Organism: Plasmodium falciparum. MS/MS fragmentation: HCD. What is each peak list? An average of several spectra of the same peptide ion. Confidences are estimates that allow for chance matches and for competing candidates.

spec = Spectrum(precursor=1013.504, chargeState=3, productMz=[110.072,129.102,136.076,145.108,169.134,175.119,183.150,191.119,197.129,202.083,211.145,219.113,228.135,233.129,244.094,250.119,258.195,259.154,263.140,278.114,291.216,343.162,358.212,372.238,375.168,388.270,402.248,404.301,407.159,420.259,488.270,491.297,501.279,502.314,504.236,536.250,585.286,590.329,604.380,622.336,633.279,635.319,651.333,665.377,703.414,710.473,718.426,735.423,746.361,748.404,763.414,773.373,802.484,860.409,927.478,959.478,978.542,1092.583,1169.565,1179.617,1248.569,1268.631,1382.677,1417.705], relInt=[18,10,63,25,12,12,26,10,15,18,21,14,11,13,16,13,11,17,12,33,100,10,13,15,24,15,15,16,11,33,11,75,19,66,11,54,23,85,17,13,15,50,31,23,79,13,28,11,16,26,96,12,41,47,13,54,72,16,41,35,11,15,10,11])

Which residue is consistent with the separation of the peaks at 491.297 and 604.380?
A difference of 113.083 is observed; it matches leucine or isoleucine (L/I), residue mass 113.084.

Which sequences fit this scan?
(+144.10)-NLDYIYNEVNYNSISNPYNIAEK(+144.10) - 0.99

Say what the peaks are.
ion	m/z
y1+	291.22
y2+	420.26
y3+	491.30
y4+	604.38
y5+	718.43
y7+	978.54
y8+	1092.58
y9+	1179.62
b1+	259.15
b2+	372.24
b5+	763.41
b8+	1169.57
b9+	1268.63
b10+	1382.68
y2-H2O+	402.25
a5+	735.42
internal-NS	202.08
internal-NI	228.14
internal-NE	244.09
internal-YN-CO	250.12
internal-YN	278.11
internal-NEV	343.16
internal-NPY	375.17
internal-YNE	407.16
imm(Y)	136.08
intact tag	145.11

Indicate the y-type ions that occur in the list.
y1, y2, y3, y4, y5, y7, y8 and y9.

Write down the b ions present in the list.
b1, b2, b5, b8, b9 and b10.

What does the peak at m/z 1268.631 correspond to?
The ion b9+ accounts for m/z 1268.631: the first 9 residues (NLDYIYNEV), charge 1+.